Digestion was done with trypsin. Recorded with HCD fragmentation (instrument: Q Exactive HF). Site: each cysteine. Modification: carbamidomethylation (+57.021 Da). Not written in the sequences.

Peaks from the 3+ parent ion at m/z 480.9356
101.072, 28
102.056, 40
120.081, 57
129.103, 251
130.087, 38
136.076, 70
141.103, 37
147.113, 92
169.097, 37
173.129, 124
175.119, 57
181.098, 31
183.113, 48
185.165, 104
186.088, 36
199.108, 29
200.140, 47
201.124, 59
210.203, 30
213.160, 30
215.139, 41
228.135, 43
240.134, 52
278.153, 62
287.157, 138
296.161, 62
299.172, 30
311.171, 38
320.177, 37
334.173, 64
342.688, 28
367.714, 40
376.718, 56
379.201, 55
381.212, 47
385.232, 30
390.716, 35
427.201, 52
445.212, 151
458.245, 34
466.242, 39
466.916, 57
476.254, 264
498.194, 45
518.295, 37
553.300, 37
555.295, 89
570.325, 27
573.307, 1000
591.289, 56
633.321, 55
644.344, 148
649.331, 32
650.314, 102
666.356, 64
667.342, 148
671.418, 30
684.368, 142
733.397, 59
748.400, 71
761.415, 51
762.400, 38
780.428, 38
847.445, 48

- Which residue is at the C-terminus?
  Lysine, symbol K.

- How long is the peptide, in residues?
  13 amino acid residues.

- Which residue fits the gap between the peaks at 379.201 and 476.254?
  Between the peaks lies a gap of 97.053, matching proline (P), for which the residue mass is 97.053.

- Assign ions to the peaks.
  147.113  y1
278.153  y2
379.201  y3
476.254  y4
573.307  y5
287.157  y5++
644.344  y6
570.325  b5
684.368  b6
342.688  b6++
129.103  y1-H2O
130.087  y1-NH3
181.098  y3-H2O++
458.245  y4-H2O
555.295  y5-H2O
240.134  b2-NH3
553.300  b5-NH3
666.356  b6-H2O
667.342  b6-NH3
334.173  b6-NH3++
780.428  b7-NH3
390.716  b7-NH3++
101.072  a1
141.103  int(AP-CO)
169.097  int(AP)
186.088  int(AN)
199.108  int(PT)
200.140  int(NL-CO)
228.135  int(NL)
296.161  int(PPT)
299.172  int(IAN)
427.201  int(PPTM)
102.056  imm. E

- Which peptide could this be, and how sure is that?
  QKEIANLAPPTMK (confidence 99%)

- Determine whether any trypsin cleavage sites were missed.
  Missed cleavage count: 1; located after K2.